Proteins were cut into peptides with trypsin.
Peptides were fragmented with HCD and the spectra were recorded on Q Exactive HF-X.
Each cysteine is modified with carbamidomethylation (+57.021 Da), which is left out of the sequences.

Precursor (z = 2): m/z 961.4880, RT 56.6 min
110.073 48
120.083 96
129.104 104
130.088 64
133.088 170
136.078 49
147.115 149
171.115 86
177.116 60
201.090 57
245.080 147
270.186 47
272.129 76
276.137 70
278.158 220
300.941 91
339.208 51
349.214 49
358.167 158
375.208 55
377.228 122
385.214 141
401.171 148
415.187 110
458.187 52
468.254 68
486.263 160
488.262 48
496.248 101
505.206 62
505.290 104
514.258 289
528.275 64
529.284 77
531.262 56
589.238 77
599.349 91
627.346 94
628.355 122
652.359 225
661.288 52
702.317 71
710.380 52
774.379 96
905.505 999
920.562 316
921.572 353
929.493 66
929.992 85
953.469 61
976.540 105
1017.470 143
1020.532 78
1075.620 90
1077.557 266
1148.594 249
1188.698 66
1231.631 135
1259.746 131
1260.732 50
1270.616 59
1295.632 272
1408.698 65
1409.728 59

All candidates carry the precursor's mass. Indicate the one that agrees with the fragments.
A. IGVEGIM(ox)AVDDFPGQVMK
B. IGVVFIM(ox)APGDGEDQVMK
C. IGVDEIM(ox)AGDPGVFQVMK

Answer: C

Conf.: 99%
Explained peaks: [(905.505, "y8"), (514.258, "b5"), (1295.632, "y12"), (1077.557, "y10"), (1148.594, "y11"), (652.359, "y5"), (278.158, "y2"), (486.263, "a5"), (358.167, "int DEI"), (147.115, "y1"), (401.171, "int GVDE"), (245.080, "int DE"), (1017.470, "b10"), (385.214, "b4"), (1231.631, "y12-CH4SO"), (628.355, "int PGVFQV"), (377.228, "y3"), (505.290, "y4"), (129.104, "y1-H2O"), (496.248, "b5-H2O"), (120.083, "imm(F)"), (774.379, "b7"), (627.346, "b6"), (599.349, "a6"), (171.115, "b2"), (929.992, "parent-CH4SO++ iso1"), (1020.532, "y9"), (529.284, "int PGVFQ"), (272.129, "int GVD"), (276.137, "int FQ"), (929.493, "parent-CH4SO++"), (130.088, "y1-NH3"), (505.206, "int DEIM(ox)"), (953.469, "b10-CH4SO"), (1270.616, "b13"), (375.208, "int VFQ"), (710.380, "b7-CH4SO"), (488.262, "y4-NH3"), (270.186, "b3")]